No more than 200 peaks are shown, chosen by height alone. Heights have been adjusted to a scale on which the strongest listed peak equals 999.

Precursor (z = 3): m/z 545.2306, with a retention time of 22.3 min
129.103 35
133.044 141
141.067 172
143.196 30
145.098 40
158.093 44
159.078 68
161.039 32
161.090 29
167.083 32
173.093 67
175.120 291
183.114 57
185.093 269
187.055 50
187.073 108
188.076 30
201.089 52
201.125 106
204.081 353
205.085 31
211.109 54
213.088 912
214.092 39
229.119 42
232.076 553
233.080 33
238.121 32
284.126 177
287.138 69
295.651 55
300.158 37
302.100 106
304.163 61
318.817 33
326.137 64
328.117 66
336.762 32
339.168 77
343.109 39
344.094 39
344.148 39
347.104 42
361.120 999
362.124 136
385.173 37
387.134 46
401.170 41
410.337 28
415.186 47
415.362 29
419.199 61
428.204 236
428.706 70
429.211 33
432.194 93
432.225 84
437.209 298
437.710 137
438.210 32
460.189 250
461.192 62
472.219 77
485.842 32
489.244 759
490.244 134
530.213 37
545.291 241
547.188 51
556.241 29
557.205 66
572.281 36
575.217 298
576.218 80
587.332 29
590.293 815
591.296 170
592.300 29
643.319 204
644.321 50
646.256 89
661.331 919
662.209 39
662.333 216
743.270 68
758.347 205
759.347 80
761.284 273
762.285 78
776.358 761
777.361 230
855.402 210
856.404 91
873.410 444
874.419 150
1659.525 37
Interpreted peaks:
mz,ion
133.044,a1
141.067,internal-TG-H2O
145.098,internal-AT-CO
158.093,y1-NH3
159.078,internal-TG
173.093,internal-AT
175.120,y1
185.093,internal-DP-CO
187.073,internal-DA
188.076,internal-DA iso1
201.089,internal-AE
201.125,internal-EV-CO
204.081,a2
205.085,a2 iso1
211.109,internal-EV-H2O
213.088,internal-DP
214.092,internal-DP iso1
229.119,internal-EV
232.076,b2
233.080,b2 iso1
284.126,internal-ADP
287.138,y2-NH3
295.651,y5 2+
300.158,internal-AEV
302.100,internal-DAD
304.163,y2
326.137,internal-EVD-H2O
328.117,internal-DPD
343.109,b3-H2O
344.148,internal-EVD
361.120,b3
362.124,b3 iso1
385.173,internal-PDAT
401.170,internal-VDAD
415.186,internal-AEVD
428.204,y8-H2O 2+
428.706,y8-H2O 2+ iso1
429.211,y8-H2O 2+ iso2
432.194,a4
432.225,y3
437.209,y8 2+
437.710,y8 2+ iso1
438.210,y8 2+ iso2
460.189,b4
461.192,b4 iso1
472.219,y4-NH3
489.244,y4
490.244,y4 iso1
557.205,b5-H2O
572.281,y5-H2O
575.217,b5
576.218,b5 iso1
590.293,y5
591.296,y5 iso1
592.300,y5 iso2
643.319,y6-H2O
644.321,y6-H2O iso1
646.256,b6
661.331,y6
662.333,y6 iso1
743.270,b7-H2O
758.347,y7-H2O
759.347,y7-H2O iso1
761.284,b7
762.285,b7 iso1
776.358,y7
777.361,y7 iso1
855.402,y8-H2O
856.404,y8-H2O iso1
873.410,y8
874.419,y8 iso1
Candidate sequences:
1) C[+57.0215]AEVDADPDATGQER (confidence 99%)
PTMs: carbamidomethylation on C1 | Molecular formula: C63H100N20O29S | Theoretical neutral mass: 1632.6686 Da | Error: +0.9 ppm | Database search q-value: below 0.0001 | Source protein: Ankyrin repeat domain-containing protein 17 isoform X1 (LOC113496677, A0A7E5VUF2) | Species: Trichoplusia ni | Order not fixed by the main ion series: C1-A2

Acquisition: Sample origin: Trichoplusia ni. Digestion was done with trypsin. Fragment spectra were generated by HCD and measured on Orbitrap Exploris 480.